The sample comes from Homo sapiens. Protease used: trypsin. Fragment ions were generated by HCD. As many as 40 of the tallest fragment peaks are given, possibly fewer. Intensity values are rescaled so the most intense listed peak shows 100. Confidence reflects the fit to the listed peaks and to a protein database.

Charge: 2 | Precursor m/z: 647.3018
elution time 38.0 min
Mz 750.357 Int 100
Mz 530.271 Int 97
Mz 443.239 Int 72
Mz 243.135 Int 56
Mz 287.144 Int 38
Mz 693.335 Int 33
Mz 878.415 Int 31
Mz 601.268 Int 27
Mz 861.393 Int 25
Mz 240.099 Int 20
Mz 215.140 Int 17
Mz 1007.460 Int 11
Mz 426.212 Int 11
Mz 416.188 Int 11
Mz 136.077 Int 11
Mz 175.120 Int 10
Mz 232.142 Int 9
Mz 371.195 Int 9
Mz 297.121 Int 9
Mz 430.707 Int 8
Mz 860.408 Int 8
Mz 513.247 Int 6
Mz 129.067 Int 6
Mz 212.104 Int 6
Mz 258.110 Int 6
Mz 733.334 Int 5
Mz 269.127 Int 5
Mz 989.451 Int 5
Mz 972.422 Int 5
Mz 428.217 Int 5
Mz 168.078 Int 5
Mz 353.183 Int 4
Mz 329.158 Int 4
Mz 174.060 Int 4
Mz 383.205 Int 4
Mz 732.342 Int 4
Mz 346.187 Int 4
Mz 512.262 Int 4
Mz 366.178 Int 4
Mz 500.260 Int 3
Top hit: [Acetyl]-MLEQGYSPNGR [secure, 99%]
Modifications: acetylation on the N-terminus
Formula: C54H84N16O19S
Precursor mass error: +5.5 ppm
Intensity explained: 95%
Bonds covered: 10 of 10
From protein: Ankyrin repeat and SOCS box protein 7 (ASB7, Q9H672)
Neutral mass: 1292.589 Da
Fragment ions:
- immonium Y, 136.077
- b1, 174.060
- y1, 175.120
- int(PN), 212.104
- int(LE-CO), 215.140
- y2, 232.142
- int(EQ-H2O), 240.099
- int(LE), 243.135
- int(EQ), 258.110
- int(PNG), 269.127
- b2, 287.144
- y3-NH3, 329.158
- y3, 346.187
- int(LEQ-H2O), 353.183
- int(LEQ), 371.195
- b3, 416.188
- y4-NH3, 426.212
- int(LEQG), 428.217
- y8-H2O++, 430.707
- y4, 443.239
- y5-H2O, 512.262
- y5-NH3, 513.247
- y5, 530.271
- b5, 601.268
- y6, 693.335
- y7-H2O, 732.342
- y7-NH3, 733.334
- y7, 750.357
- y8-H2O, 860.408
- y8-NH3, 861.393
- y8, 878.415
- y9-H2O, 989.451
- y9, 1007.460